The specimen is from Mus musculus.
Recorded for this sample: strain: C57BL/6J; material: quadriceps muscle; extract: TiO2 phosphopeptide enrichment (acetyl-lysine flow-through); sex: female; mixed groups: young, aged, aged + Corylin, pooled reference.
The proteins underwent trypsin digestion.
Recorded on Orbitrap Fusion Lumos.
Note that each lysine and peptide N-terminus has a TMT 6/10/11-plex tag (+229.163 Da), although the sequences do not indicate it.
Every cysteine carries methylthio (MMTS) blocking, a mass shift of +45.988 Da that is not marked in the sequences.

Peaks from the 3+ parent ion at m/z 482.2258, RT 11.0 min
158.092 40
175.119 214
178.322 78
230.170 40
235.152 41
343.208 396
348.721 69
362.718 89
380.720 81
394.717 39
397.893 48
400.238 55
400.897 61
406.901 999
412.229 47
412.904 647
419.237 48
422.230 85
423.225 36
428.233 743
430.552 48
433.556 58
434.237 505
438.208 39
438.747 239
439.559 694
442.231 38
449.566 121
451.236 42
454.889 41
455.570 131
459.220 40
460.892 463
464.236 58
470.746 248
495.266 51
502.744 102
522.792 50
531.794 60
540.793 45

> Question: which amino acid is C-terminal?
R = arginine.

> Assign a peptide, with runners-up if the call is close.
M[Oxidation]SPARM[Oxidation]S[Phospho]PAR - 98%

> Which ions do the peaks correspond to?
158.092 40 y1-NH3
175.119 214 y1
178.322 78 ?
230.170 40 whole tag
235.152 41 ?
343.208 396 y3
348.721 69 ?
362.718 89 ?
380.720 81 ?
394.717 39 b5 2+
397.893 48 ?
400.238 55 b2-CH4SO
400.897 61 ?
406.901 999 ?
412.229 47 y4-H3PO4
412.904 647 ?
419.237 48 ?
422.230 85 ?
423.225 36 ?
428.233 743 ?
430.552 48 ?
433.556 58 ?
434.237 505 ?
438.208 39 ?
438.747 239 ?
439.559 694 ?
442.231 38 y8-H3PO4 2+
449.566 121 precursor-H3PO4 3+
451.236 42 ?
454.889 41 ?
455.570 131 ?
459.220 40 ?
460.892 463 precursor-CH4SO 3+
464.236 58 b2
470.746 248 ?
495.266 51 ?
502.744 102 b7-H3PO4 2+
522.792 50 ?
531.794 60 ?
540.793 45 ?

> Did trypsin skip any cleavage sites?
1 altogether: after R5.